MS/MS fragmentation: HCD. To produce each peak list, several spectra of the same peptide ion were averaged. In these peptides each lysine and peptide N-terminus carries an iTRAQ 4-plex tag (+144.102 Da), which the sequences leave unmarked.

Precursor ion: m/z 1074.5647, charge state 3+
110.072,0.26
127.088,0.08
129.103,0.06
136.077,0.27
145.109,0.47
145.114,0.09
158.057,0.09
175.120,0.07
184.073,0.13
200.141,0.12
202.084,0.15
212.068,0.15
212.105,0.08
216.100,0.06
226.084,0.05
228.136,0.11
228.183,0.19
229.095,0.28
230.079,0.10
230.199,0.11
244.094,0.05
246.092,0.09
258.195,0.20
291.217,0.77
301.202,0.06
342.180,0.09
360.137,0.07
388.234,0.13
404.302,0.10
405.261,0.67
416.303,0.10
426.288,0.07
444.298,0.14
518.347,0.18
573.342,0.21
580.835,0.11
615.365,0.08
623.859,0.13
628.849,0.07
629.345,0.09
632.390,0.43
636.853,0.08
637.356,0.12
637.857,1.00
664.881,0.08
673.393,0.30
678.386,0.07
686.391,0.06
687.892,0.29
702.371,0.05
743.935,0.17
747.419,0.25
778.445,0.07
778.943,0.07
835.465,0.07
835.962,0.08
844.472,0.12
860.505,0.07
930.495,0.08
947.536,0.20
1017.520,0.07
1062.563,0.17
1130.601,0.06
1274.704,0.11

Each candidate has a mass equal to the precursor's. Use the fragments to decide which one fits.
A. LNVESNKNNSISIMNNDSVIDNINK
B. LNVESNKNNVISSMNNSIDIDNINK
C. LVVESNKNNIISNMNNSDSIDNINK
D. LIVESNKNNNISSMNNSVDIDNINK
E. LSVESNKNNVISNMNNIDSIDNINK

Choose E, LSVESNKNNVISNMNNIDSIDNINK. Ion matches (b and y): 7 for A, 9 for B, 9 for C, 7 for D and 17 for E.

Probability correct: 99%
Annotation: 291.217 -> y1, 405.261 -> y2, 518.347 -> y3, 632.390 -> y4, 747.419 -> y5, 860.505 -> y6, 947.536 -> y7, 1062.563 -> y8, 702.371 -> y11^2, 258.195 -> b1, 444.298 -> b3, 573.342 -> b4, 580.835 -> b8^2, 1274.704 -> b9, 637.857 -> b9^2, 743.935 -> b11^2, 844.472 -> b13^2, 388.234 -> y2-NH3, 615.365 -> y4-NH3, 426.288 -> b3-H2O, 628.849 -> b9-H2O^2, 629.345 -> b9-NH3^2, 678.386 -> b10-H2O^2, 778.445 -> b12-H2O^2, 778.943 -> b12-NH3^2, 835.465 -> b13-H2O^2, 835.962 -> b13-NH3^2, 230.199 -> a1, 416.303 -> a3, 184.073 -> SN-H2O internal, 200.141 -> NI-CO internal, 202.084 -> SN internal, 228.136 -> NI internal, 229.095 -> NN internal, 230.079 -> DN internal, 246.092 -> NM internal, 342.180 -> NNI internal, 360.137 -> NMN internal, 145.109 -> cleaved tag